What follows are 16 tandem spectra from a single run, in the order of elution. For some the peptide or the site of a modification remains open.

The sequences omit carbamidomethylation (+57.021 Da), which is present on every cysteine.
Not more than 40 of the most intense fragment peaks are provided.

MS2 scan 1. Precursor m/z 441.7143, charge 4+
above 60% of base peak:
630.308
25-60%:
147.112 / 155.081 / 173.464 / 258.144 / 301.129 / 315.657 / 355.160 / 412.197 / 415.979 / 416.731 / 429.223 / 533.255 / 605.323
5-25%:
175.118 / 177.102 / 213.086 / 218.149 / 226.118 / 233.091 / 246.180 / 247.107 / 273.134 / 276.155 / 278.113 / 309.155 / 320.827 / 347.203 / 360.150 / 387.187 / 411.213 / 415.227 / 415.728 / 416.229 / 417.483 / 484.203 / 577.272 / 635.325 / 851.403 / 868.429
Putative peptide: KYHPDLNHEPGAEEK, probability 90%
Peak identities: y1 = 147.112; y2 = 276.155; y5 = 533.255; y6 = 630.308; y6^2 = 315.657; b3 = 429.223; b7 = 868.429; y2-H2O = 258.144; y3-H2O = 387.187; b3-H2O = 411.213; b3-NH3 = 412.197; b7-NH3 = 851.403; int(PG) = 155.081; int(PD) = 213.086; int(PGA) = 226.118; int(YH-CO) = 273.134; int(YH) = 301.129; int(EPGA) = 355.160; int(PGAEE) = 484.203; int(PDLNH) = 577.272

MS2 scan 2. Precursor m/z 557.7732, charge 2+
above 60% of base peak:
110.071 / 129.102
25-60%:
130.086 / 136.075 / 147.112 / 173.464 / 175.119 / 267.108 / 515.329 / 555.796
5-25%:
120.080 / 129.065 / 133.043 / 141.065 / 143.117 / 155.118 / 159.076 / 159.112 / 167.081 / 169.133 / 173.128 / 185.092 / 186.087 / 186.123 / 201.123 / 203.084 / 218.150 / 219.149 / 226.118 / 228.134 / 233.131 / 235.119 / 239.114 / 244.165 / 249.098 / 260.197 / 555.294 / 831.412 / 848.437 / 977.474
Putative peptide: HEVEIDASSK, probability 90%
Peak identities: y1 = 147.112; y8 = 848.437; y9 = 977.474; b2 = 267.108; y1-H2O = 129.102; y1-NH3 = 130.086; y8-NH3 = 831.412; b2-H2O = 249.098; a2 = 239.114; immonium H = 110.071

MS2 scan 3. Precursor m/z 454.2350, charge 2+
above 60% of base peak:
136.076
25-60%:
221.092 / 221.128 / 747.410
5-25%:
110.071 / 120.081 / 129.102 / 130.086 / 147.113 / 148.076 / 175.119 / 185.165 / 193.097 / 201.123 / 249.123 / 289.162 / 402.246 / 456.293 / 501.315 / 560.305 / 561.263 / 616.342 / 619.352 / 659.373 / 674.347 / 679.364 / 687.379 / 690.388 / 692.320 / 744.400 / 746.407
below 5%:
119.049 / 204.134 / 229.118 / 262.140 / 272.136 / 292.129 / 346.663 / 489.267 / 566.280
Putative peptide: YGADVINR, probability 99%
Peak identities: y1 = 175.119; y2 = 289.162; y3 = 402.246; y4 = 501.315; y5 = 616.342; y6 = 687.379; y7 = 744.400; b2 = 221.092; b3 = 292.129; y2-NH3 = 272.136; a2 = 193.097; immonium Y = 136.076

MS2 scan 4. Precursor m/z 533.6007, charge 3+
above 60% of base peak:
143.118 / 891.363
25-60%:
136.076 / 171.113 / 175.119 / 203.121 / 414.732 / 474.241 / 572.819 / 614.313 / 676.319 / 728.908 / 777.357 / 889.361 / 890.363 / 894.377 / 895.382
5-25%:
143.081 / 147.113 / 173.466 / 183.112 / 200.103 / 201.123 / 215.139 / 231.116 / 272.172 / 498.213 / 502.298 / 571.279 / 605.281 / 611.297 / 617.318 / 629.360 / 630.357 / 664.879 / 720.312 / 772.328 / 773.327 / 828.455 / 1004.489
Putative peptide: MVVQHNLTAMNANR, probability 99%
Peak identities: y1 = 175.119; y4 = 474.241; y5 = 605.281; y6 = 676.319; y9 = 1004.489; y10^2 = 571.279; b2 = 231.116; b11-H2O^2 = 611.297; a2 = 203.121

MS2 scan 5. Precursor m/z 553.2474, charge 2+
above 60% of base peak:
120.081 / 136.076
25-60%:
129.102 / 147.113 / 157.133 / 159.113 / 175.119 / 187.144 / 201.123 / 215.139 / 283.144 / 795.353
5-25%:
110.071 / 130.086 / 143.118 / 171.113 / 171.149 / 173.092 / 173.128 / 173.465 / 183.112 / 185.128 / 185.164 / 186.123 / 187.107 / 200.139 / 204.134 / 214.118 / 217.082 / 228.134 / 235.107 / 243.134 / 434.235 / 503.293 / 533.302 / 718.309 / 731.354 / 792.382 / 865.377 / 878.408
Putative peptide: FYSVDEAM(+15.99)K, probability 90%
Peak identities: y1 = 147.113; y7 = 795.353; y1-H2O = 129.102; y1-NH3 = 130.086; y7-CH4SO = 731.354; a2 = 283.144; immonium F = 120.081; immonium Y = 136.076

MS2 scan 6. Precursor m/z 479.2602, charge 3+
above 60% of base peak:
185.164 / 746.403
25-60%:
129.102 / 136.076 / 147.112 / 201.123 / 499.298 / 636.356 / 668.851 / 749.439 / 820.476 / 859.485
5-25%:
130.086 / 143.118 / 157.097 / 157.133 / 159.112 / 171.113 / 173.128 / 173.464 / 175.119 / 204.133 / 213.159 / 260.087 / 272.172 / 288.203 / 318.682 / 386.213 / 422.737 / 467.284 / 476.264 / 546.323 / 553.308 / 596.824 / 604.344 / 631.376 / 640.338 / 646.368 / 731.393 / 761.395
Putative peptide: VGSSGDIALHLNPR, probability 99%
Peak identities: y1 = 175.119; y2 = 272.172; y3 = 386.213; y4 = 499.298; y5 = 636.356; y5^2 = 318.682; y6 = 749.439; y7 = 820.476; y8^2 = 467.284; y10^2 = 553.308; y11^2 = 596.824; y12^2 = 640.338; y13^2 = 668.851; b2 = 157.097; a2 = 129.102; int(SGD) = 260.087

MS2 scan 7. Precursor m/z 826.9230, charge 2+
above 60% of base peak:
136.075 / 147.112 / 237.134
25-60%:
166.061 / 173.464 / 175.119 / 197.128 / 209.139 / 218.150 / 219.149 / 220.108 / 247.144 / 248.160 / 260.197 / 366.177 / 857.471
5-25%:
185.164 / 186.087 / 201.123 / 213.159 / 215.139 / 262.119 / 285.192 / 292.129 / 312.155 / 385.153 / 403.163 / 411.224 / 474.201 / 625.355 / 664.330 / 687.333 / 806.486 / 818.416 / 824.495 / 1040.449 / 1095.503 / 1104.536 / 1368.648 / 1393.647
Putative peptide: KGVTYDVDLTADDLK, probability 90%
Peak identities: y1 = 147.112; y2 = 260.197; y10 = 1104.536; y12 = 1368.648; b3 = 285.192; b6 = 664.330; b13 = 1393.647; p-NH3^2 = 818.416; immonium Y = 136.075

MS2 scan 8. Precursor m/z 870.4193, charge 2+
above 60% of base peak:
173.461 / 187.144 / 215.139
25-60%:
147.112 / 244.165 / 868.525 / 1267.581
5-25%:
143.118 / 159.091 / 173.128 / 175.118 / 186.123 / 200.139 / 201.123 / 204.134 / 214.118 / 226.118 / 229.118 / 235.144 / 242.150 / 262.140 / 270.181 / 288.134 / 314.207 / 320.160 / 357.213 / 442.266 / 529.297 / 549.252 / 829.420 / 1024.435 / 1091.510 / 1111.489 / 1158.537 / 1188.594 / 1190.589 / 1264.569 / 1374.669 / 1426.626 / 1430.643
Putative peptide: TIVYGVNDDTLTADDK, probability 90%
Peak identities: y1 = 147.112; y2 = 262.140; y5 = 549.252; y13 = 1426.626; b2 = 215.139; b3 = 314.207; a2 = 187.144; int(VYG) = 320.160

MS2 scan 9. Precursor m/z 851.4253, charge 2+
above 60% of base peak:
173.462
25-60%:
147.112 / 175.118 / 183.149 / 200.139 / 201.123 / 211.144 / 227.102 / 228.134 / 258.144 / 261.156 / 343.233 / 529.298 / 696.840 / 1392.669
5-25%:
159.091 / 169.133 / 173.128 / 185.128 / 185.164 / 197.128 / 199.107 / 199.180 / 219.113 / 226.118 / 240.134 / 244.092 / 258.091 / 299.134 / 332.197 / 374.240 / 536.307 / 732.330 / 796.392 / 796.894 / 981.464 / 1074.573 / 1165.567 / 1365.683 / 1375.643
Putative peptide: NLVGAETATLHGFEDK, probability 90%
Peak identities: y1 = 147.112; y6 = 732.330; y13 = 1375.643; b2 = 228.134; a2 = 200.139

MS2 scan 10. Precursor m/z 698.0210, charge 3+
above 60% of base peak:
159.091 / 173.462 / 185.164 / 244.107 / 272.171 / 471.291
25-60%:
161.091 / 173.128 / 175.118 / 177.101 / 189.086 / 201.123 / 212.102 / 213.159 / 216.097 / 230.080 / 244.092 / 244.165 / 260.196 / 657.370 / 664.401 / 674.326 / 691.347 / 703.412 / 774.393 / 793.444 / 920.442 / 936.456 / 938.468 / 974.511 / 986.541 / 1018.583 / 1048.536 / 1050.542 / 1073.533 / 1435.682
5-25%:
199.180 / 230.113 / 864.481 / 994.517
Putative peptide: SNKFDVTQVSNSQWPNIK, probability 90%
Peak identities: y2 = 260.196; y4 = 471.291; y5 = 657.370; y9 = 1073.533; b8 = 920.442; b13 = 1435.682; immonium W = 159.091

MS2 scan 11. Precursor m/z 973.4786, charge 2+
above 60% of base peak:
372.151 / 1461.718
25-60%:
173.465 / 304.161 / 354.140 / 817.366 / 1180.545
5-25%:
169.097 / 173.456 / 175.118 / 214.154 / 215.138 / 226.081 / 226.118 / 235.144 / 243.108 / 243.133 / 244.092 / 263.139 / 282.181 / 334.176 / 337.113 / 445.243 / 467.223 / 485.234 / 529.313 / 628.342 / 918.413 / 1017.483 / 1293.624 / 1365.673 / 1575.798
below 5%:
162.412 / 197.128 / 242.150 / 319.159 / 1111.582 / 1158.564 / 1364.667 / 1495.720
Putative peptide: ENQLPAIYVTPEATDER, probability 99%
Peak identities: y1 = 175.118; y2 = 304.161; y7 = 817.366; y8 = 918.413; y9 = 1017.483; y10 = 1180.545; y11 = 1293.624; y12 = 1364.667; y13 = 1461.718; b2 = 244.092; b3 = 372.151; b4 = 485.234; b2-H2O = 226.081; b3-H2O = 354.140; b4-H2O = 467.223; b10-H2O = 1111.582; int(PA) = 169.097; int(QL-CO) = 214.154; int(YV-CO) = 235.144; int(QL) = 242.150; int(NQ) = 243.108; int(YV) = 263.139; int(LPA) = 282.181; int(PAIY) = 445.243; y12 13C = 1365.673

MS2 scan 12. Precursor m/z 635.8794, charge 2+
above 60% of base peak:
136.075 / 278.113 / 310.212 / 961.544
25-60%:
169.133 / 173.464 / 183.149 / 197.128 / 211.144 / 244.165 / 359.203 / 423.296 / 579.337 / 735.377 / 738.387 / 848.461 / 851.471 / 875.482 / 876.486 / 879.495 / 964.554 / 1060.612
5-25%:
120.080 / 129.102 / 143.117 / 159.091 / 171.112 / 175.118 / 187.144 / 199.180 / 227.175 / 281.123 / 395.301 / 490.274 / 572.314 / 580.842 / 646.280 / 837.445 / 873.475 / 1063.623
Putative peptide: LPVILYNVPSR, probability 45% / LPIVLYNVPSR, probability 30%
The order of two neighbouring residues is in doubt.
Peak identities (top candidate): y1 = 175.118; y3 = 359.203; y5 = 572.314; y6 = 735.377; y7 = 848.461; y8 = 961.544; y9 = 1060.612; y10^2 = 579.337; b2 = 211.144; b3 = 310.212; b4 = 423.296; a2 = 183.149; a4 = 395.301; int(PV-CO) = 169.133; int(PV) = 197.128; int(IL-CO) = 199.180; int(IL) = 227.175; int(YN) = 278.113; immonium Y = 136.075

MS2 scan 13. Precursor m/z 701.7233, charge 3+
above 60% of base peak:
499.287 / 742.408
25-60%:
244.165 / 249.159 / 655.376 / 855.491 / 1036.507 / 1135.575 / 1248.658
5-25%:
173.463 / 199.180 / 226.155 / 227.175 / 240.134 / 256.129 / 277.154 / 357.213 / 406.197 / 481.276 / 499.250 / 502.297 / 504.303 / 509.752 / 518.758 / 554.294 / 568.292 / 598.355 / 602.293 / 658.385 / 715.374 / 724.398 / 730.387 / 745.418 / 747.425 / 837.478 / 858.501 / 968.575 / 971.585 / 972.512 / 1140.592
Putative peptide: ELVKSIGQLREIYGDQVR, probability 60%
Peak identities: y9 = 1135.575; y9^2 = 568.292; y10 = 1248.658; b8 = 855.491; b9 = 968.575; b8-H2O = 837.478

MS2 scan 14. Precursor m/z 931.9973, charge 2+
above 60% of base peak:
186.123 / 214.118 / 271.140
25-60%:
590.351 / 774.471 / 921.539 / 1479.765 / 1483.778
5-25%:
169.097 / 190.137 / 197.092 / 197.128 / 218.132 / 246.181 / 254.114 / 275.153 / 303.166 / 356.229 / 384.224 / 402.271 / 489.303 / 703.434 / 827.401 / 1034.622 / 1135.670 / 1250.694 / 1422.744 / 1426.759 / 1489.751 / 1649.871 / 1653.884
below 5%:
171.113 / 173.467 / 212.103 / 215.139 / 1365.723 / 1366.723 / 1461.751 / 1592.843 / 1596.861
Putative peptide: NVGIGGDDTLFALTSGVVK, probability 99%
Peak identities: y2 = 246.181; y4 = 402.271; y5 = 489.303; y6 = 590.351; y7 = 703.434; y8 = 774.471; y9 = 921.539; y10 = 1034.622; y11 = 1135.670; y12 = 1250.694; y13 = 1365.723; y14 = 1422.744; y15 = 1479.765; y16 = 1592.843; y17 = 1649.871; b2 = 214.118; b3 = 271.140; b4 = 384.224; b2-NH3 = 197.092; b3-NH3 = 254.114; a2 = 186.123; a4 = 356.229; int(GI) = 171.113; int(TL-H2O) = 197.128; int(TL) = 215.139; y13 13C = 1366.723

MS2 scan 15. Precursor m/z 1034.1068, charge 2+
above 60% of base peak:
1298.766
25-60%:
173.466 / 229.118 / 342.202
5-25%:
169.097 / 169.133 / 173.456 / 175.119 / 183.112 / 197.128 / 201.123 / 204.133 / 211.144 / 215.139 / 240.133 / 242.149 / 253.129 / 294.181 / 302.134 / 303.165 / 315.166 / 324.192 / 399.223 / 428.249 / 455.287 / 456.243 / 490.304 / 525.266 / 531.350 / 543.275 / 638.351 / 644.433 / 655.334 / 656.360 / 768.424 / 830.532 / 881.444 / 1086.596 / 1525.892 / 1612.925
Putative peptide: EVIISGGIPATAQSVILGITK, probability 90%
Peak identities: y5 = 531.350; y6 = 644.433; y8 = 830.532; y13 = 1298.766; y16 = 1525.892; y17 = 1612.925; b2 = 229.118; b3 = 342.202; b4 = 455.287; b7 = 656.360; b3-H2O = 324.192; b7-H2O = 638.351; a2 = 201.123; int(PA) = 169.097; int(IT-H2O) = 197.128; int(IP) = 211.144; int(IT) = 215.139; int(QSV) = 315.166; int(QSVI) = 428.249

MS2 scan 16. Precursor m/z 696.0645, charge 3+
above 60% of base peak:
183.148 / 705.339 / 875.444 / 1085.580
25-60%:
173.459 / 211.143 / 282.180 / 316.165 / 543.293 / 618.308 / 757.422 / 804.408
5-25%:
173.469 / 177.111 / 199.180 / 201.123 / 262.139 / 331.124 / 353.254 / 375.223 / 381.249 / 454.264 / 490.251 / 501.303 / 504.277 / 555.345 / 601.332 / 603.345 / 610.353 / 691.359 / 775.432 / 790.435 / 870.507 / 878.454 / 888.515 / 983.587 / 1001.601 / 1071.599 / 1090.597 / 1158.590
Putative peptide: FSVLTAVGLLPIAVSGADIDK, probability 99%
Peak identities: y2 = 262.139; y3 = 375.223; y4 = 490.251; y6 = 618.308; y7 = 705.339; y8 = 804.408; y9 = 875.444; y11 = 1085.580; y11^2 = 543.293; b8 = 775.432; b9 = 888.515; b10 = 1001.601; b3-H2O = 316.165; b6-H2O = 601.332; b8-H2O = 757.422; b9-H2O = 870.507; b10-H2O = 983.587; int(LP-CO) = 183.148; int(LP) = 211.143; int(PIA) = 282.180; int(SGAD) = 331.124; int(GLLP) = 381.249

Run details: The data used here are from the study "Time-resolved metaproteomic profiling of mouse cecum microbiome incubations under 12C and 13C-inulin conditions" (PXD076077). The enzyme used for digestion was trypsin. MS instrument: Orbitrap Fusion | fragmentation: HCD.